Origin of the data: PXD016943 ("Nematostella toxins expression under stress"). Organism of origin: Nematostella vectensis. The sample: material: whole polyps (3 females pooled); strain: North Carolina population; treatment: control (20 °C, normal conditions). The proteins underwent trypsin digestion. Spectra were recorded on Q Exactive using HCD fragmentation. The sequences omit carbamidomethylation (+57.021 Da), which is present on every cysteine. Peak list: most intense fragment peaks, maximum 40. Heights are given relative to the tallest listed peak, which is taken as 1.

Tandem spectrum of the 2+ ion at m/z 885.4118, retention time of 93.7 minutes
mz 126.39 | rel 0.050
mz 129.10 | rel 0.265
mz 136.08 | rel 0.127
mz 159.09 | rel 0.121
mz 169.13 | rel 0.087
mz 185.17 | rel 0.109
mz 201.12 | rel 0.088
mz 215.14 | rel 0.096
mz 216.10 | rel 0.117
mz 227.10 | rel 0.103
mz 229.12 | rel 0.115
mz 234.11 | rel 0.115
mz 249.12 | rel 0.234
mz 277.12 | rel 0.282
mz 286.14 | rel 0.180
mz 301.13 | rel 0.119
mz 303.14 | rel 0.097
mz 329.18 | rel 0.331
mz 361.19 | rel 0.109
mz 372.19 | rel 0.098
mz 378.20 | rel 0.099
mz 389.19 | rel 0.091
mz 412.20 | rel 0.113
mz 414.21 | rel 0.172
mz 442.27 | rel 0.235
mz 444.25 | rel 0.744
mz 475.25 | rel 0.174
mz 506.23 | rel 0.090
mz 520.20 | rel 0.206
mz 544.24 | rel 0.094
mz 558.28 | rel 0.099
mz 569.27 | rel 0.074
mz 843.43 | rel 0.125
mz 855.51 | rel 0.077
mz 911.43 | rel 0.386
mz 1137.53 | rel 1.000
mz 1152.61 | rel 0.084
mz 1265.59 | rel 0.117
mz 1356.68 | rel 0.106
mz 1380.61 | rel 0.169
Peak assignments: 378.20: y4, 911.43: y8, 1137.53: y10 +PE, 569.27: y10^2, 1265.59: y12 +GA, 1380.61: y13 +D, 277.12: b2 +EF, 129.10: y1-18, 372.19: b3-18, 544.24: b5-18, 249.12: a2, 286.14: IDG internal, 136.08: Y immonium
Ranking:
1. EFIDGAPEPCYLSGSK [strong]
Molecular formula: C78H116N18O27S; Precursor mass error: +6.4 ppm; Share of listed intensity explained: 44%; Bonds covered: 6 of 15; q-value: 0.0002; Observed mass: 1768.809 Da